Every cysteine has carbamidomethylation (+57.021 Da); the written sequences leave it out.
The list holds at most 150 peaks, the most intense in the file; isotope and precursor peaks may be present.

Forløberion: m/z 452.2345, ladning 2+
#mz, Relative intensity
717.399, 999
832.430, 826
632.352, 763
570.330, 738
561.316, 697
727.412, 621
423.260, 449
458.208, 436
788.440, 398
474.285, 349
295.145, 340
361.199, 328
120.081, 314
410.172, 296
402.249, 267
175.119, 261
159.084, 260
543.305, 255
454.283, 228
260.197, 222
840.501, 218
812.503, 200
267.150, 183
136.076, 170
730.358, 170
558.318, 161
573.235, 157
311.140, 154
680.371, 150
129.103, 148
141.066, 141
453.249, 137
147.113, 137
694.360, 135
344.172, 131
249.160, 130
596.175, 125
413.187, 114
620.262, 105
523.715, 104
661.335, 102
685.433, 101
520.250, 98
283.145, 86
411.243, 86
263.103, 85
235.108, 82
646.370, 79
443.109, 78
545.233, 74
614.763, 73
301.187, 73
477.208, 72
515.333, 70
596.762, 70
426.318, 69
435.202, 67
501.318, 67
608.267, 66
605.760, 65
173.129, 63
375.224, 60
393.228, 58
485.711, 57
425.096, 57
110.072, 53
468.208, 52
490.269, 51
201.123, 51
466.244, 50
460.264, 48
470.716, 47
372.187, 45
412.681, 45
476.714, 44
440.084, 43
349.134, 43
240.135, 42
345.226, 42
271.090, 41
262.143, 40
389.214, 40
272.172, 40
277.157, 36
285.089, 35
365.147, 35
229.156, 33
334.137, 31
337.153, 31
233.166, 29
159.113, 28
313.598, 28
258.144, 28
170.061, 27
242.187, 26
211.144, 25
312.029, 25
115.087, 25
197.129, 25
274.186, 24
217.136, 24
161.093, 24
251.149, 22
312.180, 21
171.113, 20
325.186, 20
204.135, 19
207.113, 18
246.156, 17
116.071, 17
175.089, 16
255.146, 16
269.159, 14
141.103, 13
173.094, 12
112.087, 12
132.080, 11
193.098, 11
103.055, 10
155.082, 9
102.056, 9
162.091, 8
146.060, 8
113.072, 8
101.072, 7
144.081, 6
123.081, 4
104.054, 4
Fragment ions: 147.113 = y1 +K, 260.197 = y2 +I, 423.260 = y3 +Y, 570.330 = y4 +F, 717.399 = y5 +F, 832.430 = y6 +D, 334.137 = b3 +ADF, 129.103 = y1-H2O, 242.187 = y2-H2O, 277.157 = y4-NH3²⁺, 410.172 = internal DFF, 458.208 = internal FFY, 573.235 = internal DFFY, 120.081 = immonium F, 136.076 = immonium Y
Top candidate: ADFFYIK
Confidence: 99%
Alternative assignments: none close
Mods: none | Chemical formula: C46H62N8O11 | Cleavages seen: 6 of 6

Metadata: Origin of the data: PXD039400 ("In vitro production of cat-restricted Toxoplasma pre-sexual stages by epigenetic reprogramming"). Species in the dataset: Homo sapiens and Toxoplasma gondii RH. Recorded for this sample: strain: RH AP2XII-1 mAID / AP2XI-2 mAID; material: infected human foreskin fibroblast cells; genotype: AP2XII-1 and AP2XI-2 conditional double knockdown (auxin-inducible degron); treatment: indole-3-acetic acid (AP2 depletion); time: 48 h; medium: DMEM with 10% fetal bovine serum. Proteolysis: trypsin. Instrument | Q Exactive HF.